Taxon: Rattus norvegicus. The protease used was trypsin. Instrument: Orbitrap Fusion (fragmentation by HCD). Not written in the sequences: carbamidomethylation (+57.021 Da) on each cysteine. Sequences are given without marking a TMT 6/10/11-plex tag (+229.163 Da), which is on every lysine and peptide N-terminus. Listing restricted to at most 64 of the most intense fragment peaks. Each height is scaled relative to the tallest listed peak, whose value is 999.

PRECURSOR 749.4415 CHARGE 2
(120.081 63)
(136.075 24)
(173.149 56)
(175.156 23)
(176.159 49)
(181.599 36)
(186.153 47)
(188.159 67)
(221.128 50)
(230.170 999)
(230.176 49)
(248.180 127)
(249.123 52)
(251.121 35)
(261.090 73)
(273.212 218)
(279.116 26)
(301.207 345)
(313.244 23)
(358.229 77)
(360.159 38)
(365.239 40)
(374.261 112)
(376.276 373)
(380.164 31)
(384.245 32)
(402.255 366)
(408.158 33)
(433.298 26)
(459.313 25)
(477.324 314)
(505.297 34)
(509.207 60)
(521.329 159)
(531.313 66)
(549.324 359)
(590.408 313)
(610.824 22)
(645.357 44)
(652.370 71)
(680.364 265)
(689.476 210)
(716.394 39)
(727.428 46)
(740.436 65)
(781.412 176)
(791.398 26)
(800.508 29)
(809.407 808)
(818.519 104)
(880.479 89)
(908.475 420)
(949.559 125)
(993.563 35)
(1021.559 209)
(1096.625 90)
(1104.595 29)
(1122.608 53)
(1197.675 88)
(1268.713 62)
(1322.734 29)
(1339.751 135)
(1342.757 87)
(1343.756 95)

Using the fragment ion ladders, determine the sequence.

The precursor m/z of 749.4415 at charge 2+ translates to a neutral mass of 1496.868 Da.

Starting from water plus a proton (19.018), the y series reads from the C-terminus:
y1 376.276: +357.258 = K(+229.16)
y2 477.324: +101.048 = T
y3 590.408: +113.084 = L/I
y4 689.476: +99.068 = V
y5 818.519: +129.043 = E
y6 949.559: +131.040 = M
y7 1096.625: +147.066 = F
y8 1197.675: +101.050 = T
What remains between the final y ion and the whole peptide (MH+)? 300.20 = A with the terminal +229.16

Take a proton (1.007) as the start and read the b series from the N-terminus:
b1 301.207: +300.200 = A with the terminal +229.16
b2 402.255: +101.048 = T
b3 549.324: +147.069 = F
b4 680.364: +131.040 = M
b5 809.407: +129.043 = E
b6 908.475: +99.068 = V
b7 1021.559: +113.084 = L/I
b8 1122.608: +101.049 = T
From the last b ion up to MH+ less water: 357.26 = K(+229.16)

The peptide matched here is ATFMEVLTK; its mass is calculated as 1496.868 Da. The ladders do not distinguish L from I.

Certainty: firm
Matched peaks: 120.08 [imm(F)], 221.13 [int. TF-CO], 230.17 [intact tag], 249.12 [int. TF], 251.12 [int. FM-CO], 261.09 [int. ME], 273.21 [a1], 279.12 [int. FM], 301.21 [b1], 360.16 [int. MEV], 374.26 [a2], 376.28 [y1], 380.16 [int. TFM], 384.25 [b2-H2O], 402.26 [b2], 408.16 [int. FME], 459.31 [y2-H2O], 477.32 [y2], 509.21 [int. TFME], 521.33 [a3], 531.31 [b3-H2O], 549.32 [b3], 590.41 [y3], 652.37 [a4], 680.36 [b4], 689.48 [y4], 740.44 [precursor-H2O++], 781.41 [a5], 791.40 [b5-H2O], 800.51 [y5-H2O], 809.41 [b5], 818.52 [y5], 880.48 [a6], 908.48 [b6], 949.56 [y6], 993.56 [a7], 1021.56 [b7], 1096.63 [y7], 1104.60 [b8-H2O], 1122.61 [b8], 1197.68 [y8]